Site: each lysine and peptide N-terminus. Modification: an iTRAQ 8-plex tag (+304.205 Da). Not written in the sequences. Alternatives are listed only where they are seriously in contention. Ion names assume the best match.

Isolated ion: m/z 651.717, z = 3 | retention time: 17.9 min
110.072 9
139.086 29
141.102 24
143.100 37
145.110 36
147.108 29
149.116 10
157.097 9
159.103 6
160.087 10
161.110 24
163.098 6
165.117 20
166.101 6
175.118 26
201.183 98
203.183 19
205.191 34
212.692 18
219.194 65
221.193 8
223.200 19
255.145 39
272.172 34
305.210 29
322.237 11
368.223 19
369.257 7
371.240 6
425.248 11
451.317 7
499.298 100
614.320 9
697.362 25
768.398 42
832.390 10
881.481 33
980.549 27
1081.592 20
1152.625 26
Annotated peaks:
m/z 175.118: y1
m/z 272.172: y2
m/z 371.240: y3
m/z 499.298: y4
m/z 614.320: y5
m/z 832.390: y7
m/z 369.257: b1^2
m/z 255.145: y2-NH3
m/z 697.362: y6-CH4SO
m/z 768.398: y7-CH4SO
m/z 881.481: y8-CH4SO
m/z 980.549: y9-CH4SO
m/z 1081.592: y10-CH4SO
m/z 1152.625: y11-CH4SO
m/z 305.210: intact tag
Peptide candidates: {"KATVLAM[+15.9949]DQVPR": "very strong, 99%"}
Molecular formula: C71[13C]14H149N23[15N]2O24S
Calculated monoisotopic mass: 1952.1338 Da
Explained intensity: 43%
Backbone bonds with an ion: 7 of 11
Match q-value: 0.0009

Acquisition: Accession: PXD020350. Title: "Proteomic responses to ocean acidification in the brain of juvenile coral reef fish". Source species: Acanthochromis polyacanthus. Recorded for this sample: material: whole brain; time: juvenile, 5 weeks old; extract: protein, tryptic peptides, SCX fractionated; mixed channels: control and elevated CO2 (short-term, long-term, inter-generational) for sensitive and tolerant parental phenotypes. Digestion enzyme: trypsin. MS used: Q Exactive HF.